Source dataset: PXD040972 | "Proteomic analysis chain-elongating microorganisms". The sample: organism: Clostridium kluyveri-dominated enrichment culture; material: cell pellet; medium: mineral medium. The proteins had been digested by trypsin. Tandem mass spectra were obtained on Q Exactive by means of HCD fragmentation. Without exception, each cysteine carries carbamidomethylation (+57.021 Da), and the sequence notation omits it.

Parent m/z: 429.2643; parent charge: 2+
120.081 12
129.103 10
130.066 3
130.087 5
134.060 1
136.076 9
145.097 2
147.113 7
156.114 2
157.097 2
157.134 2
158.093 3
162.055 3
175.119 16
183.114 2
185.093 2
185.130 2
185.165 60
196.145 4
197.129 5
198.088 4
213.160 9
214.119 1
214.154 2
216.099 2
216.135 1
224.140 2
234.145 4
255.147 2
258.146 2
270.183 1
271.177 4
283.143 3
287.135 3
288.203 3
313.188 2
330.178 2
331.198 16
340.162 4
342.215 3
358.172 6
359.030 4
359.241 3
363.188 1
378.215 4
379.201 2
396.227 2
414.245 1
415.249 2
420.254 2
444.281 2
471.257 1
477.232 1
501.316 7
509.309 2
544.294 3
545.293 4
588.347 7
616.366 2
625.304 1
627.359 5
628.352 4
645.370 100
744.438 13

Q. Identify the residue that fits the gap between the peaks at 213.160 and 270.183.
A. The match is glycine (G): gap 57.023, residue mass 57.021.

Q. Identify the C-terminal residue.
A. Arginine, i.e. R.

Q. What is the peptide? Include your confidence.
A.
1. LVGSAAAIR (0.99)

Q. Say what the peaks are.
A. 175.119 = y1+, 288.203 = y2+, 359.241 = y3+, 501.316 = y5+, 588.347 = y6+, 645.370 = y7+, 744.438 = y8+, 213.160 = b2+, 270.183 = b3+, 158.093 = y1-NH3+, 271.177 = y2-NH3+, 342.215 = y3-NH3+, 627.359 = y7-H2O+, 185.165 = a2+, 129.103 = VG-CO internal, 157.097 = VG internal, 157.134 = AI-CO internal, 185.130 = AI internal, 198.088 = GSA-H2O internal, 214.119 = AAA internal, 216.099 = GSA internal, 287.135 = GSAA internal

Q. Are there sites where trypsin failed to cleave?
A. It has none.

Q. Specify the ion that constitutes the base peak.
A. The identity of the m/z 645.370 peak is y7+: the last 7 residues (GSAAAIR), charge 1+.

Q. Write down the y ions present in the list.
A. y1, y2, y3, y5, y6, y7 and y8.

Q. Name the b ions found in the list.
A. b2 and b3.